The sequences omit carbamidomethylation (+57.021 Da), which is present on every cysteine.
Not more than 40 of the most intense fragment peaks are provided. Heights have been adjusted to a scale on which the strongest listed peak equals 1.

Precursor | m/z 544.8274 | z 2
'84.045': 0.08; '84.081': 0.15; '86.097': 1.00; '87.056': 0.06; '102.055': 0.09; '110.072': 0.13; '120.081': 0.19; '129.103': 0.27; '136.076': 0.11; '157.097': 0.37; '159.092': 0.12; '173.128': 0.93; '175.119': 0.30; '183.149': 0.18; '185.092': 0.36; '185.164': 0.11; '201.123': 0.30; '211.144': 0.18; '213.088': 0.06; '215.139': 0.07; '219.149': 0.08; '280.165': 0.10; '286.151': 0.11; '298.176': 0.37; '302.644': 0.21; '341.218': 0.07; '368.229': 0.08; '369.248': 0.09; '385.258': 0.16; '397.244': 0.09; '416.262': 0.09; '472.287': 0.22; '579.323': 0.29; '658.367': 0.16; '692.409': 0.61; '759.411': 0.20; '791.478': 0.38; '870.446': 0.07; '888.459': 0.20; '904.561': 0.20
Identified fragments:
  175.12 y1
  416.26 y3
  579.32 y4
  692.41 y5
  791.48 y6
  904.56 y7
  185.09 b2
  298.18 b3
  397.24 b4
  286.15 y2-17
  280.17 b3-18
  157.10 a2
  369.25 a4
  183.15 internal PL-28
  211.14 internal PL
  84.05 immonium Q-17
  86.10 immonium L/I
  136.08 immonium Y
Match: SPLVIYIQR
Estimated confidence: 99%
Could also be: none
Modified residues: none | Chemical formula: C51H85N13O13 | Precursor error: +1.2 ppm | Matched intensity: 56% | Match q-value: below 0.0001 | Protein match: ubiquitinyl hydrolase 1 (EmuJ_000314400, A0A068XTA0) | Location: 377-385 | Measured neutral mass: 1087.640 Da | Order not fixed by the main ion series: S1-P2, I7-Q8

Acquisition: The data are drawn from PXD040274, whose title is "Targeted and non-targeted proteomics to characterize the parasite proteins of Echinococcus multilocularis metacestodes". The material is from Echinococcus multilocularis. Conditions of this sample: material: metacestode vesicle tissue; method: nanoLC C18, Q Exactive, data-dependent label-free. Protease used: trypsin. The fragments were produced by HCD.